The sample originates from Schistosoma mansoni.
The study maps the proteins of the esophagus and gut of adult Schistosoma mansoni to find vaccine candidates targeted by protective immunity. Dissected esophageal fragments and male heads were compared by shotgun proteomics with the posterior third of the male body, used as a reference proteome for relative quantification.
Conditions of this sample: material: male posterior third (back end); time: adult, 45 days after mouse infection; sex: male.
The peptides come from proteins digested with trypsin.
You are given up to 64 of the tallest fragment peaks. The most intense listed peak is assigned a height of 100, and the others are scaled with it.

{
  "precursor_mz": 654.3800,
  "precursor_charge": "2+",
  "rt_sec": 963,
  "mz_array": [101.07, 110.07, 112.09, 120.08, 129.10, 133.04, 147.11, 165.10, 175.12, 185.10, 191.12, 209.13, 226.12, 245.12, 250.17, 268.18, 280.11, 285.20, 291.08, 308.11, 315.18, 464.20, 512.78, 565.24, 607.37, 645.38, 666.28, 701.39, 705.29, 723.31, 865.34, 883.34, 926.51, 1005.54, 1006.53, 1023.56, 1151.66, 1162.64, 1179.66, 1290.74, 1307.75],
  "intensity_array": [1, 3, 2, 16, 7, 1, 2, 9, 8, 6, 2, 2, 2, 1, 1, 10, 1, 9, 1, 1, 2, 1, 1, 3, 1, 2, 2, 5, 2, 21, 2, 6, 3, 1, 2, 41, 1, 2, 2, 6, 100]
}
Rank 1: KRPPQPLSAASR [90%]
Modified residues: none | Chemical formula: C56H98N20O16 | Monoisotopic mass: 1306.7470 Da | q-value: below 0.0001 | Observed mass: 1306.745 Da
Fragment ions: Q immonium at 101.07, R-NH3 immonium at 112.09, y1 at 175.12, y2-NH3 at 245.12, b2-NH3 at 268.18, b2 at 285.20, y3-H2O at 315.18, b5 at 607.37, p-H2O²⁺ at 645.38, y7 at 701.39, y9 at 926.51, y10-H2O at 1005.54, y10-NH3 at 1006.53, y10 at 1023.56, y11-NH3 at 1162.64, y11 at 1179.66, p at 1307.75